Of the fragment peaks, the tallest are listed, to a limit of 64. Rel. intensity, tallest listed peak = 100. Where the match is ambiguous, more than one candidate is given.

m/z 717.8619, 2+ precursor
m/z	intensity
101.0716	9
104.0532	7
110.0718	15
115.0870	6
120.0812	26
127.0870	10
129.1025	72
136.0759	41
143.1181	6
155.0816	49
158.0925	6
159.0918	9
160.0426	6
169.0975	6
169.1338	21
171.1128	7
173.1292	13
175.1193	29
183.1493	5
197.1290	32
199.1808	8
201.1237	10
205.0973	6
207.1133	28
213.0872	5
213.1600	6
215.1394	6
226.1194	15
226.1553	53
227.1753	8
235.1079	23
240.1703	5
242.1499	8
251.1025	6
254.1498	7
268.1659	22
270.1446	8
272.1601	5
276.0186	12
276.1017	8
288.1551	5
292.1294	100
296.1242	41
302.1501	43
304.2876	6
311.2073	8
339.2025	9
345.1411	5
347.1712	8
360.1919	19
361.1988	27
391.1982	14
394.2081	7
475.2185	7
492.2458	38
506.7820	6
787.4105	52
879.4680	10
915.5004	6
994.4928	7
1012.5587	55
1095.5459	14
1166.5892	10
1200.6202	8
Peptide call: AYGMPKPTVEWR, 0.99
Mods: none
Precursor error: -2.3 ppm
Share of listed intensity explained: 36%
Bonds covered: 7 of 11
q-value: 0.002
Peak identities:
m/z 104.0532: imm M
m/z 136.0759: imm Y
m/z 158.0925: y1-NH3
m/z 159.0918: imm W
m/z 175.1193: y1
m/z 207.1133: a2
m/z 235.1079: b2
m/z 292.1294: b3
m/z 361.1988: y2
m/z 394.2081: y6^2
m/z 506.7820: y8^2
m/z 787.4105: y6
m/z 915.5004: y7
m/z 1012.5587: y8
m/z 1200.6202: y10

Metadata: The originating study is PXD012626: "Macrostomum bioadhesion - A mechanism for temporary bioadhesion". The sample was obtained from Macrostomum lignano. Proteolysis: trypsin. Instrument used: Q Exactive. Fragmentation used: HCD.